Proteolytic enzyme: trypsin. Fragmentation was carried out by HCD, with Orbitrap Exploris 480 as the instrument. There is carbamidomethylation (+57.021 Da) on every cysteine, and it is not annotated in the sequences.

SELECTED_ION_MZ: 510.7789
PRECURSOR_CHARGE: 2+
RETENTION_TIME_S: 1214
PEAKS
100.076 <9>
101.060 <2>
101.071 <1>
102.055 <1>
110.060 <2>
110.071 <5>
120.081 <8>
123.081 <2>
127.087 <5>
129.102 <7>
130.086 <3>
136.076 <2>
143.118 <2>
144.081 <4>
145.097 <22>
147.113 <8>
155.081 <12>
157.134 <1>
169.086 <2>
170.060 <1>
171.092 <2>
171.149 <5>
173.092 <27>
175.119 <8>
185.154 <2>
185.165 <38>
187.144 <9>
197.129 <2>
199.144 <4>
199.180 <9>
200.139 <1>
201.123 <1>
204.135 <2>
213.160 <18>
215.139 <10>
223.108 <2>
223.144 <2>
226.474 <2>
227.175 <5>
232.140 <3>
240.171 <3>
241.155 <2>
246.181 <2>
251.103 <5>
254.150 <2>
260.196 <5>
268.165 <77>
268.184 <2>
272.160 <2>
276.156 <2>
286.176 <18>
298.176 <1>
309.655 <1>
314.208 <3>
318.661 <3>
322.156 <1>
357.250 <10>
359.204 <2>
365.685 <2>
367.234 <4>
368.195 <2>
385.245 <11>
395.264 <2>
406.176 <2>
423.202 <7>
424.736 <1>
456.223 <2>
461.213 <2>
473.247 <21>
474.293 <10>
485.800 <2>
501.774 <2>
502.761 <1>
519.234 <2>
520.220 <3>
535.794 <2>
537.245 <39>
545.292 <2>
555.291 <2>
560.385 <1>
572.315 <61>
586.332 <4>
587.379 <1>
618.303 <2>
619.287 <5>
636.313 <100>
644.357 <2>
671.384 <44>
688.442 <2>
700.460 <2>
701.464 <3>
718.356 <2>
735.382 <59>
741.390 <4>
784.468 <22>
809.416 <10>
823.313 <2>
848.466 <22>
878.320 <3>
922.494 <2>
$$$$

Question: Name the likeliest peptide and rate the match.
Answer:
  ATLVVNTM(ox)R | confident, 99%

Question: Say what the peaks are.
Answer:
175.119: y1
322.156: y2
423.202: y3
537.245: y4
636.313: y5
318.661: y5^2
735.382: y6
368.195: y6^2
848.466: y7
424.736: y7^2
173.092: b2
286.176: b3
385.245: b4
359.204: y3-64
406.176: y3-17
473.247: y4-64
519.234: y4-18
520.220: y4-17
572.315: y5-64
618.303: y5-18
619.287: y5-17
309.655: y5-18^2
671.384: y6-64
718.356: y6-17
784.468: y7-64
155.081: b2-18
268.165: b3-18
367.234: b4-18
145.097: a2
357.250: a4
501.774: p-18^2
171.149: int VV-28
185.165: int LV-28
187.144: int TL-28
197.129: int TL-18
199.144: int VV
213.160: int LV
215.139: int TL
314.208: int TLV

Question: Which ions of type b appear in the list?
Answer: b2, b3 and b4.